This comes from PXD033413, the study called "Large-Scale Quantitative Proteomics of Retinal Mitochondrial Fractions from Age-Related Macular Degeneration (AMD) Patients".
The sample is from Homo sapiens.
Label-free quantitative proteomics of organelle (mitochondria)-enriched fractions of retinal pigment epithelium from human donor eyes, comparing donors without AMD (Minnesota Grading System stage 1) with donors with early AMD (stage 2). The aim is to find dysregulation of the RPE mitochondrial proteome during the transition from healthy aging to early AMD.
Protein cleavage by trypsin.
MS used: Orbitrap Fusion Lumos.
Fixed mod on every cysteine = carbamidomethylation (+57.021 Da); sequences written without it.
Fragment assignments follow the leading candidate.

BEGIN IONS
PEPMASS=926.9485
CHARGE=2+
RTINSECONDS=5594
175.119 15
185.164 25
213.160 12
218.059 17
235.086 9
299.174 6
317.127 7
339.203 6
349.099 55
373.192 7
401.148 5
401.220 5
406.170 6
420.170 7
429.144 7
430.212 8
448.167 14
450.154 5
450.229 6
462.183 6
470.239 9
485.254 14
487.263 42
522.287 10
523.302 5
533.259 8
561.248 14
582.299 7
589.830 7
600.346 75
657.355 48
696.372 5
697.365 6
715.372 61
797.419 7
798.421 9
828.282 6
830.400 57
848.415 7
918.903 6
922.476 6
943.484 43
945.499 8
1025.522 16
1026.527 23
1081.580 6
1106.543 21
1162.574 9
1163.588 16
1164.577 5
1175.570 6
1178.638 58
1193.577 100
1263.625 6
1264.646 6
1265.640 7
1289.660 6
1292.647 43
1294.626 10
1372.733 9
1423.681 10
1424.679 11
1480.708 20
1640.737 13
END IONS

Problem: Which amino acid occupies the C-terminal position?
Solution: Arginine, written R.

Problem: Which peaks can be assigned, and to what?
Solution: y1 +R (175.119), y4 +PSQ (487.263), y5 +L (600.346), y6 +D (715.372), y7 +N(+0.98) (830.400), y8 +L (943.484), y9 +Y (1106.543), y10 +S (1193.577), y11 +V (1292.647), y12 +M (1423.681), y13 +G (1480.708), y14 +C (1640.737), b2 +LV (213.160), b3 +C (373.192), b4 +G (430.212), b5 +M (561.248), y4-NH3 (470.239), y6-H2O (697.365), y10-H2O (1175.570), a2 (185.164), a5 (533.259), int CG (218.059), int VCG (317.127), int CGM (349.099), int VCGM (448.167), y12+i (1424.679)

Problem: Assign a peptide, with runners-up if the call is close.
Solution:
1) LVCGMVSYLN(+0.98)DLPSQR | confident, 99%

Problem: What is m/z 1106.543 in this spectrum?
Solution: The identity of the m/z 1106.543 peak is y9: the last 9 residues (YLNDLPSQR), charge 1+.

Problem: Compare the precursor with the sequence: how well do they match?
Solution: Using the theoretical m/z of 926.9502, one obtains an error of -1.9 ppm.

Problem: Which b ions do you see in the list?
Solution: b2, b3, b4 and b5.

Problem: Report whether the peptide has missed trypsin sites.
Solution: It has none.